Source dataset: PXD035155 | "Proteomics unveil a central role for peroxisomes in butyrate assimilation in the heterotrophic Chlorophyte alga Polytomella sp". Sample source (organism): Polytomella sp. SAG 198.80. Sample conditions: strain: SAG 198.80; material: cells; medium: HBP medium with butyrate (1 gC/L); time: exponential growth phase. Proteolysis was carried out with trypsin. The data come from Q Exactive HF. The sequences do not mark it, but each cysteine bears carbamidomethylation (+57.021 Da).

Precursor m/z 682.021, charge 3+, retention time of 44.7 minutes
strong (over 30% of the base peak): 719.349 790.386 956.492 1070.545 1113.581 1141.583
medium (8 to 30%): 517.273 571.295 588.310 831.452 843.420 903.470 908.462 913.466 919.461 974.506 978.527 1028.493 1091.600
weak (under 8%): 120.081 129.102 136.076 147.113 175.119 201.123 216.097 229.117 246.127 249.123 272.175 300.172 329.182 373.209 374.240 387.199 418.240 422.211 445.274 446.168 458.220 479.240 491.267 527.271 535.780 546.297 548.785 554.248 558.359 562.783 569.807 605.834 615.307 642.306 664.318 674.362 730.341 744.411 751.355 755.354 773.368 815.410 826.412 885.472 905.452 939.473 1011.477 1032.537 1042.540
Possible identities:
1. LDSIREEINALAMANEVR | 0.99
Calculated mass: 2043.0419 Da
Cleavages seen: 9 of 17
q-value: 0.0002
Measured neutral mass: 2043.041 Da
Residues whose order the peaks leave open: L1-D2, S3-E7, I8-N9, N15-V17
Ion assignments:
175.119,y1
201.123,a2
229.117,b2
422.211,b7²⁺
446.168,internal MANE
479.240,y9-NH3²⁺
517.273,y4
535.780,b9²⁺
562.783,b10-NH3²⁺
571.295,b10²⁺
588.310,y5
719.349,y6
790.386,y7
843.420,b7
903.470,y8
939.473,b8-NH3
974.506,y9
1070.545,b9
1113.581,a10
1141.583,b10